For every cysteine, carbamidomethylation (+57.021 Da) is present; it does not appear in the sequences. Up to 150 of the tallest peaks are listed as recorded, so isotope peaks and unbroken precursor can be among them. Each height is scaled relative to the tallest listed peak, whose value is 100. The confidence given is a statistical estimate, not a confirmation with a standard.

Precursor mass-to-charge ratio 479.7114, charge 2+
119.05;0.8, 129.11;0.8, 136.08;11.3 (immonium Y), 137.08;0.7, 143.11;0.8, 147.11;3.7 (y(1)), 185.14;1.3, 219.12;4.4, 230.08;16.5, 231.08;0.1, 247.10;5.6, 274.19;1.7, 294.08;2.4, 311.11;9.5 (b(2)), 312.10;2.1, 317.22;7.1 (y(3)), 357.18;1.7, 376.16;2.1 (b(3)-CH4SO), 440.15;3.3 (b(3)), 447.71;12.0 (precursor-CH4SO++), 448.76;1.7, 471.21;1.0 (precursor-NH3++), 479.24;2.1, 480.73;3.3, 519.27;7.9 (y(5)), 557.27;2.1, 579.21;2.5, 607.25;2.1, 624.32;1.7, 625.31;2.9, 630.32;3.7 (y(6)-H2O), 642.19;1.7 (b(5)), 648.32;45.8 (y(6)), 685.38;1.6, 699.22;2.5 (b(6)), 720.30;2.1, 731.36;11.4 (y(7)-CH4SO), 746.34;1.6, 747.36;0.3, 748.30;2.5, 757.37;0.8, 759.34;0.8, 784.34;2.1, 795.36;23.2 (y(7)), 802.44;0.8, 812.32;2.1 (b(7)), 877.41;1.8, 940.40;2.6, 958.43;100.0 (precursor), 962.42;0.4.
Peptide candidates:
#1 YM(ox)ESDGIK (prob. 0.99)
Chemical formula: C40H63N9O16S | Monoisotopic mass: 957.4113 Da | Precursor error: -3.2 ppm | Intensity explained: 77% | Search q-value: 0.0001 | Order not shown by the fragments: S4-D5

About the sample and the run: The digesting enzyme was trypsin.